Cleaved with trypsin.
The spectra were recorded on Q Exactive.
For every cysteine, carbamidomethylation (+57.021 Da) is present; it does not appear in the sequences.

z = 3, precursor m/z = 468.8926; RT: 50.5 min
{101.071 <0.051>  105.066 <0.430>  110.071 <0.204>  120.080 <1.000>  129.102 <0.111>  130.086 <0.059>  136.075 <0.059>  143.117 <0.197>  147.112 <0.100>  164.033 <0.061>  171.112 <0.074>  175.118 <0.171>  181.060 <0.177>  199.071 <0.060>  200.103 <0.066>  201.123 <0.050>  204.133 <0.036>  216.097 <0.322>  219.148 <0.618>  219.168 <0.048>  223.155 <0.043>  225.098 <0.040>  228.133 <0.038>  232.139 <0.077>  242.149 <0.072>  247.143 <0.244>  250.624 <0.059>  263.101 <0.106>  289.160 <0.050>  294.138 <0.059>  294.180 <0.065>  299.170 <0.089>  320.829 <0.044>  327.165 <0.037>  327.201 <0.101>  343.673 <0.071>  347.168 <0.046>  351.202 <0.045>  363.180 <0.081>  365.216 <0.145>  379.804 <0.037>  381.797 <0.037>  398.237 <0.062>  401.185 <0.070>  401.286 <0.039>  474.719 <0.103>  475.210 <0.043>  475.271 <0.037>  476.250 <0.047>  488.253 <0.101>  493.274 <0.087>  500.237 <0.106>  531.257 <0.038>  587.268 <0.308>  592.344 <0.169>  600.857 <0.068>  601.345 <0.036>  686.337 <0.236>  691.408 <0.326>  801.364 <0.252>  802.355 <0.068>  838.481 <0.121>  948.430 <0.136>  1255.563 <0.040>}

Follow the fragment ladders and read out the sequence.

Since the precursor at m/z 468.8926 has charge 3+, its neutral mass is 1403.656 Da.

y series (read from the C-terminus; start 19.018, water plus a proton):
y1 175.118: +156.100 = R
y2 232.139: +57.021 = G
y3 363.180: +131.041 = M
y4 500.237: +137.057 = H
y5 587.268: +87.031 = S
y6 686.337: +99.069 = V
y7 801.364: +115.027 = D
y8 948.430: +147.066 = F
Gap between the last y ion and the whole peptide (MH+): 456.23 = an open gap

From these steps alone: (456.23 Da)FDVSHMGR.

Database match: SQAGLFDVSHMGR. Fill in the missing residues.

Gap 456.23 -> SQAGL (456.233)
The peptide's calculated mass is 1403.662 Da.

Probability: 0.99
Labelled peaks: 101.071 is immonium Q, 110.071 is immonium H, 120.080 is immonium F, 143.117 is int. GL-CO, 171.112 is int. GL, 175.118 is y1+, 199.071 is b2-NH3+, 200.103 is int. QA, 216.097 is b2+, 225.098 is int. SH, 232.139 is y2+, 242.149 is int. AGL, 250.624 is y4++, 263.101 is int. FD, 294.138 is y5++, 343.673 is y6++, 363.180 is y3+, 401.185 is y7++, 474.719 is y8++, 500.237 is y4+, 531.257 is y9++, 587.268 is y5+, 686.337 is y6+, 801.364 is y7+, 948.430 is y8+